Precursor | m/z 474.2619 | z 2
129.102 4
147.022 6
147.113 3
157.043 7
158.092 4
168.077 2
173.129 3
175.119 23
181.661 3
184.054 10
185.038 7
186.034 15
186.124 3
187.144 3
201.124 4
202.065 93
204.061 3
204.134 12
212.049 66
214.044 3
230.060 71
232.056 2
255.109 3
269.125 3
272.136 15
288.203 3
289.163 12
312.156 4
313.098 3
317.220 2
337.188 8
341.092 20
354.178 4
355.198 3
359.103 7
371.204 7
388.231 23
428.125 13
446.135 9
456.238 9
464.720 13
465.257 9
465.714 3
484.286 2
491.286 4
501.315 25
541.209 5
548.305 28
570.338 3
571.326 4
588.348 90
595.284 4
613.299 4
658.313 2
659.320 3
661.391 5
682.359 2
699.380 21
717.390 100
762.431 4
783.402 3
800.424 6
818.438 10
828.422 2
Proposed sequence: QGTIGSSIGK (fairly high, 90%)
Modifications: none
Intensity explained: 10%
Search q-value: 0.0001
Protein's organism: Mycobacterium tuberculosis
Measured neutral mass: 946.509 Da
Stretches of unproven order: Q1-G2
Annotated peaks:
147.11 y1
204.13 y2
317.22 y3
491.29 y5
548.31 y6
661.39 y7
762.43 y8
129.10 y1-H2O
186.12 y2-H2O
168.08 b2-H2O
269.13 b3-H2O
613.30 b7-H2O
783.40 b9-H2O
158.09 a2
465.26 prec-H2O 2+

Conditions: The sample material stems from Mycobacterium tuberculosis H37Rv. Digestion protease: trypsin. MS/MS acquired on Orbitrap Eclipse.